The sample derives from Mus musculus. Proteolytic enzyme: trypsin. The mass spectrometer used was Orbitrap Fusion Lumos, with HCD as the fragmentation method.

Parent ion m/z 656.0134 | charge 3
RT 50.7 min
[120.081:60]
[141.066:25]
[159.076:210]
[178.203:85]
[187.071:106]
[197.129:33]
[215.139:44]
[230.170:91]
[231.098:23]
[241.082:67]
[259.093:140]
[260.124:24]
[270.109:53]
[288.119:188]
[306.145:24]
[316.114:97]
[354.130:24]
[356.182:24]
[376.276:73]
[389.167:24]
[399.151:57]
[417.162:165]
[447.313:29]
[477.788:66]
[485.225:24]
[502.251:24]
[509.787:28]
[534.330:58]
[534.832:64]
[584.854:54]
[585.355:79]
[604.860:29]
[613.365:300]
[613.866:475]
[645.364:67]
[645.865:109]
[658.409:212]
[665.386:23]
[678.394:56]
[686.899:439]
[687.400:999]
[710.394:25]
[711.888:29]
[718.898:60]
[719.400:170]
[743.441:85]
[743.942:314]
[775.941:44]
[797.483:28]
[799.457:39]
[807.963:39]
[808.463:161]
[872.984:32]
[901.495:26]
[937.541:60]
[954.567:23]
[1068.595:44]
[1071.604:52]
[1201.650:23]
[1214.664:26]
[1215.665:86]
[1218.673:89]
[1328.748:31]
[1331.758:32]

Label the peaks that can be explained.
imm F 120.081; b2-H2O 141.066; b2 159.076; intact tag 230.170; a3 260.124; b3-H2O 270.109; b3 288.119; int(FGT) 306.145; int(GEE) 316.114; y1 376.276; a4 389.167; b4-H2O 399.151; b4 417.162; y2 447.313; y7-CH4SO++ 477.788; y7++ 509.787; y10-CH4SO++ 613.365; y10++ 645.364; y4 658.409; y11-CH4SO++ 686.899; y11++ 718.898; y5-NH3 797.483; y7-CH4SO 954.567; y9-NH3 1215.665

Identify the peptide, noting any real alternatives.
TGEEIFGTIGM[Oxidation]RPNAK[TMT6plex], 0.99

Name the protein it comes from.
Protein arginine N-methyltransferase 1 (Prmt1, Q9JIF0), residues 327 to 342.

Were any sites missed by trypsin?
Missed cleavages: none.

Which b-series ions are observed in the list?
b2, b3 and b4.

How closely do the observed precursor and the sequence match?
Theory gives m/z 656.0137; the error is then -0.4 ppm.